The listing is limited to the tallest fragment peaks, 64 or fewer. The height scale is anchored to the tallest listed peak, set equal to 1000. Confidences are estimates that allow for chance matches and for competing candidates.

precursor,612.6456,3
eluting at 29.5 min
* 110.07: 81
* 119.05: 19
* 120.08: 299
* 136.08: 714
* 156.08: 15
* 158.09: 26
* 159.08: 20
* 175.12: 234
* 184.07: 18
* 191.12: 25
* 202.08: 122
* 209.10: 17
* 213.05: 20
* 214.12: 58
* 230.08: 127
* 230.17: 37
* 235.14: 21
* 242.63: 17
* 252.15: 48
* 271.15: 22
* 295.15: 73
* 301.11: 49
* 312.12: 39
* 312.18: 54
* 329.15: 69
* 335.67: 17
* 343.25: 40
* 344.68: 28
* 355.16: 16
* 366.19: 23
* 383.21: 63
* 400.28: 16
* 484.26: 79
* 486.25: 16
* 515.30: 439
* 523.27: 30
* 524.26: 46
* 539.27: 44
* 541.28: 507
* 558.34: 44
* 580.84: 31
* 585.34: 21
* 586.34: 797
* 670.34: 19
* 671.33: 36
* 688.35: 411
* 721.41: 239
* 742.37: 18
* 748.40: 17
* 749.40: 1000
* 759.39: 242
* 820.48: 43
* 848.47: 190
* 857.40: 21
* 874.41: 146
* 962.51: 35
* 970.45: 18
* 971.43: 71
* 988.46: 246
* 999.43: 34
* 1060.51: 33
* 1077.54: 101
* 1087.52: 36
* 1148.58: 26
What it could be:
1. (+229.16)-LGDAYVNDAFGTAHR: 0.99
Mods: a TMT 6/10/11-plex tag on the N-terminus
Elemental formula: C78[13C]4H123N22[15N]O25
Theoretical neutral mass: 1834.9165 Da
Precursor mass error: -0.8 ppm
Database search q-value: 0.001
Order not fixed by the main ion series: none
Peak assignments: 110.07 (immonium H), 120.08 (immonium F), 136.08 (immonium Y), 158.09 (y1-NH3), 159.08 (internal GT), 175.12 (y1), 209.10 (internal AH), 214.12 (internal VN), 230.08 (internal ND), 230.17 (whole tag), 242.63 (y4++), 271.15 (y5++), 295.15 (y2-NH3), 301.11 (internal NDA), 312.18 (y2), 329.15 (internal VND), 335.67 (y6-H2O++), 343.25 (b1), 344.68 (y6++), 366.19 (y3-NH3), 383.21 (y3), 400.28 (b2), 484.26 (y4), 515.30 (b3), 523.27 (y5-H2O), 524.26 (y5-NH3), 541.28 (y5), 558.34 (a4), 586.34 (b4), 670.34 (y6-H2O), 671.33 (y6-NH3), 688.35 (y6), 721.41 (a5), 742.37 (y7-NH3), 749.40 (b5), 759.39 (y7), 820.48 (a6), 848.47 (b6), 857.40 (y8-NH3), 874.41 (y8), 962.51 (b7), 970.45 (y9-H2O), 971.43 (y9-NH3), 988.46 (y9), 1060.51 (b8-NH3), 1077.54 (b8), 1087.52 (y10), 1148.58 (b9)

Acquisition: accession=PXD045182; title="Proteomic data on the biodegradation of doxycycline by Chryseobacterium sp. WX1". The specimen is from Chryseobacterium sp. P567. Conditions of this sample: strain: WX1; material: cells; time: 24 h; medium: doxycycline degradation medium. Digest: trypsin. Recorded with HCD fragmentation (instrument: Orbitrap Exploris 480).